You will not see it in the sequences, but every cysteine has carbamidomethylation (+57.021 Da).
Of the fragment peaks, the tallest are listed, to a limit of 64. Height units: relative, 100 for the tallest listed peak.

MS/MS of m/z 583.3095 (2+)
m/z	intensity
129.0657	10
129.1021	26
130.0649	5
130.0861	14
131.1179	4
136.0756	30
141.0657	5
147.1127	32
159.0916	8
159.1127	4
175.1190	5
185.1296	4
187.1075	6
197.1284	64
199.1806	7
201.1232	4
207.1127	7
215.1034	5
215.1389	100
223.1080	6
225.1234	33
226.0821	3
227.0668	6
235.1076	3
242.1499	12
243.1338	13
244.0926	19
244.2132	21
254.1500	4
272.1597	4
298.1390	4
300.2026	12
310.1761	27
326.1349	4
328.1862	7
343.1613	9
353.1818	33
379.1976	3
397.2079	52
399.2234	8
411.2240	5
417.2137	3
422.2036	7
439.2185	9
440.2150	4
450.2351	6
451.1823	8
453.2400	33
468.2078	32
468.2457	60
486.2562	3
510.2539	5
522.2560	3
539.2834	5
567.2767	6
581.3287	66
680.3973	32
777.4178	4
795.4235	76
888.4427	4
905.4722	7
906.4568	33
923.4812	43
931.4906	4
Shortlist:
1. ELQDVLASYK | 0.99
Monoisotopic mass: 1164.6027 Da
Backbone bonds with an ion: 8 of 9
Species: Entamoeba histolytica
Order not shown by the fragments: E1-L2
Fragment assignments: 129.1021: y1-H2O; 130.0861: y1-NH3; 136.0756: imm Y; 147.1127: y1; 185.1296: int LA; 187.1075: int DV-CO; 215.1034: int DV; 215.1389: a2; 225.1234: b2-H2O; 242.1499: int LQ; 243.1338: b2; 244.0926: int QD; 254.1500: int LAS-H2O; 272.1597: int LAS; 310.1761: y2; 328.1862: int DVL; 343.1613: int QDV; 353.1818: b3-H2O; 379.1976: y3-H2O; 397.2079: y3; 399.2234: int DVLA; 450.2351: y4-H2O; 453.2400: y8-H2O++; 468.2078: b4-H2O; 468.2457: y4; 567.2767: b5-H2O; 581.3287: y5; 680.3973: y6; 777.4178: y7-H2O; 795.4235: y7; 905.4722: y8-H2O; 906.4568: y8-NH3; 923.4812: y8

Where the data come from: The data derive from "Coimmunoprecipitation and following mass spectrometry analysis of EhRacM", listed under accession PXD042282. Origin (species): Entamoeba histolytica HM-1:IMSS. Conditions of this sample: strain: HM-1:IMSS; material: trophozoites; genotype: HA-EhRacM overexpression; treatment: DSP crosslinking; medium: BIS medium; extract: anti-HA co-immunoprecipitation eluate. Proteolytic enzyme: trypsin. The experiment used Orbitrap Fusion Lumos as its mass spectrometer.